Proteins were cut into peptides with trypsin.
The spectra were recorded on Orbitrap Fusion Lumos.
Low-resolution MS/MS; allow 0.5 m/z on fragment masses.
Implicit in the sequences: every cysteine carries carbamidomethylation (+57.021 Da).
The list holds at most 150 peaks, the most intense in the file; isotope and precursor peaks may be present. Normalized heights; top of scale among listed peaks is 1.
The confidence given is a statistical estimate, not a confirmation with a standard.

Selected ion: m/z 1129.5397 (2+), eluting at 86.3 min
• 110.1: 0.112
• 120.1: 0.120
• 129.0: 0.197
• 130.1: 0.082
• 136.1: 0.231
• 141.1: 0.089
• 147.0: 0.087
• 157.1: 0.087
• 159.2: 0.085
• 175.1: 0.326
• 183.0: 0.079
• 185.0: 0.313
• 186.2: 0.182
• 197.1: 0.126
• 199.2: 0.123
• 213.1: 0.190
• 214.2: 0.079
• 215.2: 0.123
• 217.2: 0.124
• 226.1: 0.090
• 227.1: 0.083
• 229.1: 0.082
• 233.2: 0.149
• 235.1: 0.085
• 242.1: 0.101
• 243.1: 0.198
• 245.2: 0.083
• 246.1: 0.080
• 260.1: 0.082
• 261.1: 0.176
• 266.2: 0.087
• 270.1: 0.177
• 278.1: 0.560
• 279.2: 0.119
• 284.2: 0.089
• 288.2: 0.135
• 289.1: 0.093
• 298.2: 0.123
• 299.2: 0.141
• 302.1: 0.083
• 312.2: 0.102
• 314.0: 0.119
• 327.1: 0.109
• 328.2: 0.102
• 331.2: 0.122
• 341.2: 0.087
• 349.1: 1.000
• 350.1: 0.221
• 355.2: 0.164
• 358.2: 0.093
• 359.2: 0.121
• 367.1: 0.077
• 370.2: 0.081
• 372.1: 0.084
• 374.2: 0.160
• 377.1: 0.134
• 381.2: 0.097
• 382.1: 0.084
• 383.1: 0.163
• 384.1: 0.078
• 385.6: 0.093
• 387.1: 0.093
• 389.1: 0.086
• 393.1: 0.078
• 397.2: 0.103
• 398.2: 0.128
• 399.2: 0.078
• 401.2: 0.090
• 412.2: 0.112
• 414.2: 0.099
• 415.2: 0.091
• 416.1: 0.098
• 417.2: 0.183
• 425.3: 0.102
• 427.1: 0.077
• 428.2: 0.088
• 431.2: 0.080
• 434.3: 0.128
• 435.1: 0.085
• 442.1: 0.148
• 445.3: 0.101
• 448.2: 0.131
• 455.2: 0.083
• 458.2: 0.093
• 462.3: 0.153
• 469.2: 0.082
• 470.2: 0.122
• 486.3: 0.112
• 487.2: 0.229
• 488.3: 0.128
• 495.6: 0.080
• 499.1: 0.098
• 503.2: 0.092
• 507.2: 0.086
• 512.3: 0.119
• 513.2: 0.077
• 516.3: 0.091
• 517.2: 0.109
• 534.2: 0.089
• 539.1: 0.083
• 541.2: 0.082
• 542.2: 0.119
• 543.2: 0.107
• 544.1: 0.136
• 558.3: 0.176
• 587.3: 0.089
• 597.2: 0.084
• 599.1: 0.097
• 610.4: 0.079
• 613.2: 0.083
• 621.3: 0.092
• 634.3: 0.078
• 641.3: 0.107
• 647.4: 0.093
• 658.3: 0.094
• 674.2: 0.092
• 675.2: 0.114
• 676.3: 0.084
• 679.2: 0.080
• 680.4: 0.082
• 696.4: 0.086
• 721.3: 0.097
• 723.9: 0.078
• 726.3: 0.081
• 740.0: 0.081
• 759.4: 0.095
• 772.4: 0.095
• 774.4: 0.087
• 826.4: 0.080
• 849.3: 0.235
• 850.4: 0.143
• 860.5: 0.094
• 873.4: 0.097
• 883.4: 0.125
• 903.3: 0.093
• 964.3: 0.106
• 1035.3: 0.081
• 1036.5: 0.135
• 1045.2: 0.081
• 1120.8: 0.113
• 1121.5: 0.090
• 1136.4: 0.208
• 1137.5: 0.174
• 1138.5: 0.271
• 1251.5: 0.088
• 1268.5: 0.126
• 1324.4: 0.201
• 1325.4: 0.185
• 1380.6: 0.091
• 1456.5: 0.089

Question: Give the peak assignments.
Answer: 175.1 (y1 +R); 288.2 (y2 +L); 359.2 (y3 +A); 487.2 (y4 +Q); 558.3 (y5 +A); 721.3 (y6 +Y); 849.3 (y7 +Q); 964.3 (y8 +D); 1035.3 (y9 +A); 1136.4 (y10 +T); 634.3 (y11²⁺ +M); 1324.4 (y12 +G); 278.1 (b2 +YN); 349.1 (b3 +A); 462.3 (b4 +I); 675.2 (b6 +VN); 157.1 (y1-H2O); 270.1 (y2-H2O); 341.2 (y3-H2O); 469.2 (y4-H2O); 260.1 (b2-H2O); 261.1 (b2-NH3); 445.3 (b4-NH3); 658.3 (b6-NH3); 434.3 (a4); 350.1 (b3 isotope); 850.4 (y7 isotope); 1137.5 (y10 isotope); 1325.4 (y12 isotope)

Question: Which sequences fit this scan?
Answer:
1. YNAIVNQMGMTADQYAQALR (0.99)

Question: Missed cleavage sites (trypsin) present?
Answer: No site was missed.

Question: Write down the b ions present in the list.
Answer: b2, b3, b4 and b6.

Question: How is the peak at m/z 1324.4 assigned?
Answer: m/z 1324.4 is labelled y12, which refers to the last 12 residues (GMTADQYAQALR), charge 1+.

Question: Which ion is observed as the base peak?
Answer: mz=349.1; ion=b3; description=the first 3 residues (YNA), charge 1+